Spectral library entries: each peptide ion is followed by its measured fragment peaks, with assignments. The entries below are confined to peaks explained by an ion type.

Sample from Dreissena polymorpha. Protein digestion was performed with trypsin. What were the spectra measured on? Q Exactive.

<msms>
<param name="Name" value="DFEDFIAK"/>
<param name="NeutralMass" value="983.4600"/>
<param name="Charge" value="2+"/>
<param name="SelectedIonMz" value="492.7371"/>
<m_z>84.045 84.081 86.097 88.040 102.055 120.081 129.102 130.086 147.113 200.139 201.123 218.150 235.107 245.076 263.102 331.235 374.131 376.187 392.144 478.302 593.323 704.354 722.375</m_z>
<RelativeIntensity>76 140 756 57 29 739 195 99 143 30 239 280 999 103 140 35 54 64 187 37 88 60 185</RelativeIntensity>
<ann>"immonium E-H2O" "immonium K-NH3" "immonium L/I" "a1" "immonium E" "immonium F" "y1-H2O" "y1-NH3" "y1" "y2-H2O" "y2-NH3" "y2" "a2" "internal ED" "b2" "y3" "b3-H2O" "internal DFI" "b3" "y4" "y5" "y6-H2O" "y6"</ann>
</msms>
Posterior probability: 0.99